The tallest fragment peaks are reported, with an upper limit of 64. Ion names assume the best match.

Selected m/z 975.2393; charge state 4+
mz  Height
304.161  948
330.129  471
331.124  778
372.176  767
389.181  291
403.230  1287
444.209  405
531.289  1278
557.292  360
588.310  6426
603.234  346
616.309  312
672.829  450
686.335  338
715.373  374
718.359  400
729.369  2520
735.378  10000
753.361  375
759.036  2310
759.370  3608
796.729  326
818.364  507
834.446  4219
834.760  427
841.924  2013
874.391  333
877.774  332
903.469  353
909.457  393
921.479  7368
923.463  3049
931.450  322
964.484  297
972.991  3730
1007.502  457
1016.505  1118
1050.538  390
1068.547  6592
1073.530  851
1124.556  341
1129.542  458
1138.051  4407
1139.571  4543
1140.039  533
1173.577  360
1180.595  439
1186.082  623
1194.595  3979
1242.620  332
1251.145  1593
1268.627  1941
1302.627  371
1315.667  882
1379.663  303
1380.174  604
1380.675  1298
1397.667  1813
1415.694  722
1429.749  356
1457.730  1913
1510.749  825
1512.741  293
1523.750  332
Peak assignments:
304.16 y2
403.23 y3
531.29 y4
588.31 y5
735.38 y6
834.45 y7
921.48 y8
1068.55 y9
1268.63 y11
1397.67 y12
1510.75 y13
603.23 b5
874.39 b8
672.83 b12(2+)
1457.73 b13
729.37 b13(2+)
841.92 b15(2+)
923.46 b16(2+)
972.99 b17(2+)
1016.51 b18(2+)
1073.53 b19(2+)
1138.05 b20(2+)
759.04 b20(3+)
1194.60 b21(2+)
796.73 b21(3+)
1251.15 b22(2+)
1315.67 b23(2+)
1380.17 b24(2+)
1415.69 b25(2+)
903.47 y8-H2O
1050.54 y9-H2O
1379.66 y12-H2O
964.48 b17-NH3(2+)
1007.50 b18-H2O(2+)
1129.54 b20-NH3(2+)
1186.08 b21-NH3(2+)
1242.62 b22-NH3(2+)
1523.75 b27-H2O(2+)
330.13 EEA internal
331.12 SNE internal
372.18 LEE internal
389.18 PQY internal
444.21 SNEL internal
759.37 b20(3+)+i
1380.68 b24(2+)+i
Likeliest peptide: FAC[Carbamidomethyl]HSASLTVRNLPQYVSNELLEEAFSVFGQVER
How sure: very strong, 99%
Molecular formula: C173H265N47O54S | Calculated monoisotopic mass: 3896.9156 Da | Backbone bonds with an ion: 22 of 33 | Measured neutral mass: 3896.928 Da | Order not shown by the fragments: F1-S5, A6-L8, T9-N12, P14-Q15, E33-R34

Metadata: The sample was prepared from Homo sapiens. Sample details: strain: U2OS; treatment: hydroxyurea; time: 2 h; extract: His10-SUMO-2 conjugate purification (denaturing). Protease for the digest: trypsin. Fragmentation = HCD.